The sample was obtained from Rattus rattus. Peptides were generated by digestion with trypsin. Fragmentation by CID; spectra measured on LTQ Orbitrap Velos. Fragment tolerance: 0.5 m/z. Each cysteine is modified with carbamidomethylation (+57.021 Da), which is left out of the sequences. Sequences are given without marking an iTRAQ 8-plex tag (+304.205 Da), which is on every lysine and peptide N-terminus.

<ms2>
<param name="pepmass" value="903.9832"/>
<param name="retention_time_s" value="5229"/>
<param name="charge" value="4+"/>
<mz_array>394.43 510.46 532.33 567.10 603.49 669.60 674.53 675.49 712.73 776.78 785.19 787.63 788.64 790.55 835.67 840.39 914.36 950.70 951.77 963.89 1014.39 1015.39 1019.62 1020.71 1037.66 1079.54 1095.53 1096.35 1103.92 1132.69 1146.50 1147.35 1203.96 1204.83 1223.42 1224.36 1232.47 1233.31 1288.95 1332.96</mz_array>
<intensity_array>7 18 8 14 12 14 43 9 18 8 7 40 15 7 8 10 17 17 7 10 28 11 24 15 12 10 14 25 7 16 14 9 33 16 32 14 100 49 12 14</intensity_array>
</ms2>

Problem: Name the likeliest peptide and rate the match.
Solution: {"NLAALYSIGDTYTVFQTLDKCNDIIR": "confident, 99%"}

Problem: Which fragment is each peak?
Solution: b5^2+ 394.43, b2 532.33, b3 603.49, y8^2+ 669.60, b4 674.53, b4 isotope 675.49, b11^2+ 712.73, y10^2+ 776.78, b5 787.63, b5 isotope 788.64, y6 790.55, b13-H2O^2+ 835.67, y12^2+ 914.36, b6 950.70, b6 isotope 951.77, y13^2+ 963.89, y14^2+ 1014.39, b7-H2O 1019.62, b7 1037.66, y15^2+ 1095.53, b8-H2O 1132.69, y16^2+ 1146.50, y17^2+ 1203.96, y18-H2O^2+ 1223.42, y18^2+ 1232.47, y19^2+ 1288.95